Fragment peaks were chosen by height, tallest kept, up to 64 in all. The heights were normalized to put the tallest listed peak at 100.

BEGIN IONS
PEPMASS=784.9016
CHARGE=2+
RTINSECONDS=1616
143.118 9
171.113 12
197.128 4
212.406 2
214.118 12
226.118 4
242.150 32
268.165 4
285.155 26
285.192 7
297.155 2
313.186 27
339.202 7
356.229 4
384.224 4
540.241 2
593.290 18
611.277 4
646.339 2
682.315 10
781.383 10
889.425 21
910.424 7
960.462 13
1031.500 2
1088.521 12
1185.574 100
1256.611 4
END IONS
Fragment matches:
889.425 → y9
1185.574 → y13
593.290 → y13(2+)
1256.611 → y14 +A
171.113 → b2 +AV
242.150 → b3 +A
313.186 → b4 +A
384.224 → b5 +A
143.118 → a2
285.192 → a4
356.229 → a5
214.118 → int. AAA
226.118 → int. APG
285.155 → int. AAAA
297.155 → int. AAPG
Proposed peptide: AVAAAAAPGAAAAAEEEK (prob. 0.80) / none of these (prob. 0.20)
Observed mass: 1567.789 Da

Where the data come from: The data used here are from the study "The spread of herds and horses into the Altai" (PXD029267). Sample conditions: organism: Homo sapiens; material: dental calculus (ancient). Enzyme: trypsin. Mass spectrometer: Q Exactive HF.